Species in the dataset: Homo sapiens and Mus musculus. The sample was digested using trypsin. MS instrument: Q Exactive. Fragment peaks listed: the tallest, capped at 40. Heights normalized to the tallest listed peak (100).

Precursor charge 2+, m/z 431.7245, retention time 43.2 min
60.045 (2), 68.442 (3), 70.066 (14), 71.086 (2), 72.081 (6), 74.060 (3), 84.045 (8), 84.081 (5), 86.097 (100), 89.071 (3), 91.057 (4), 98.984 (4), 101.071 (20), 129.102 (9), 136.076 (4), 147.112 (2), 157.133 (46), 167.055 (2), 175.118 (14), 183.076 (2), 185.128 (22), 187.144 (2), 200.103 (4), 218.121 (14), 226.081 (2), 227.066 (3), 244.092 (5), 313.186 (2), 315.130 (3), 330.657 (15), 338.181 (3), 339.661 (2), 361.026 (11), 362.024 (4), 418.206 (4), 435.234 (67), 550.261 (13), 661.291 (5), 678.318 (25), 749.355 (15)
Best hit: LAQDPYR
How sure: very high, 99%
Close rivals: none in contention
Chemical formula: C38H59N11O12 | Theoretical neutral mass: 861.4345 Da | Mass error: -0.0 ppm | Matched intensity: 83% | Bond coverage: 6 of 6 | Precursor neutral mass: 861.434 Da | Residues the ladder does not order: none
Fragment annotation: {"70.07": "Imm-P", "84.05": "Imm-Q-NH3", "86.10": "Imm-L/I", "101.07": "Imm-Q", "136.08": "Imm-Y", "157.13": "a2", "175.12": "y1", "185.13": "b2", "200.10": "internal AQ", "244.09": "internal QD", "313.19": "b3", "315.13": "internal AQD", "330.66": "y5-H2O++", "338.18": "y2", "339.66": "y5++", "418.21": "y3-NH3", "435.23": "y3", "550.26": "y4", "661.29": "y5-NH3", "678.32": "y5", "749.36": "y6"}